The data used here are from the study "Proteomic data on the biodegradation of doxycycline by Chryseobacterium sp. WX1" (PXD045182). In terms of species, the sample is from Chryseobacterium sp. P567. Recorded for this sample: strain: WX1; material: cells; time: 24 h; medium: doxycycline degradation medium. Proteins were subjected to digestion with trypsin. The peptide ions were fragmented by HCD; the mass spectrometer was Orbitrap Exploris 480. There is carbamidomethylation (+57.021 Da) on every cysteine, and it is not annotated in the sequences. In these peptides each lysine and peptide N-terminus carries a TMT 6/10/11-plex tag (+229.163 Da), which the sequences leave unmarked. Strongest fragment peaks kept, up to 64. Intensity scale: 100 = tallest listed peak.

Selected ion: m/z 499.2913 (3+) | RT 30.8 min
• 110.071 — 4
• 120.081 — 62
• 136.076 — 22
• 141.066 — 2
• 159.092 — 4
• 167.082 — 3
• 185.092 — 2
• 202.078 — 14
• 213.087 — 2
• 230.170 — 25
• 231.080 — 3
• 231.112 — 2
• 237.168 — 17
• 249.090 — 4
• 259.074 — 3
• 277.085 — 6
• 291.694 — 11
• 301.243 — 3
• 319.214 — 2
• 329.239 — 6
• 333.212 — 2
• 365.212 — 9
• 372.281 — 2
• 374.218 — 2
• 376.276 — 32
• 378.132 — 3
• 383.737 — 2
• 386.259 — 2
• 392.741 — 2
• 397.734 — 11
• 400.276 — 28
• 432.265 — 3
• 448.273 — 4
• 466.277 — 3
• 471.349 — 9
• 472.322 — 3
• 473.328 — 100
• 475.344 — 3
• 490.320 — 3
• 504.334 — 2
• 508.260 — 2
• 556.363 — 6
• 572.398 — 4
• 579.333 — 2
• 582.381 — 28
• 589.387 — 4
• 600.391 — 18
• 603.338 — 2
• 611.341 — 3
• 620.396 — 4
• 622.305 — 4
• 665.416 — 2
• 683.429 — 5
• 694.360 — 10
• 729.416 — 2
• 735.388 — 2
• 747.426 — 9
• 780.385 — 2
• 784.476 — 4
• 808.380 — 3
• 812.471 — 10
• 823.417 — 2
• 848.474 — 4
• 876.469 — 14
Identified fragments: 120.081 F immonium, 230.170 intact tag, 231.080 internal TM[+15.9949]-H2O, 237.168 y2++, 249.090 internal TM[+15.9949], 259.074 internal M[+15.9949]E-H2O, 277.085 internal M[+15.9949]E, 301.243 a1+, 329.239 b1+, 372.281 a2+, 376.276 y1+, 378.132 internal TM[+15.9949]E, 400.276 b2+, 471.349 a3+, 473.328 y2+, 572.398 a4+, 582.381 b4-H2O+, 600.391 b4+, 620.396 y3+, 683.429 b5-CH4SO+, 729.416 b5-H2O+, 747.426 b5+, 812.471 b6-CH4SO+, 848.474 a6+, 876.469 b6+
Candidates, best first:
- VAVTM[+15.9949]EFPK, 0.99
Mods: oxidation on M5
Molecular formula: C63[13C]8H116N12[15N]2O18S
Calculated mass: 1494.8522 Da
Share of listed intensity explained: 71%
Bond coverage: 7 of 8
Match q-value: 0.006
Neutral mass: 1494.852 Da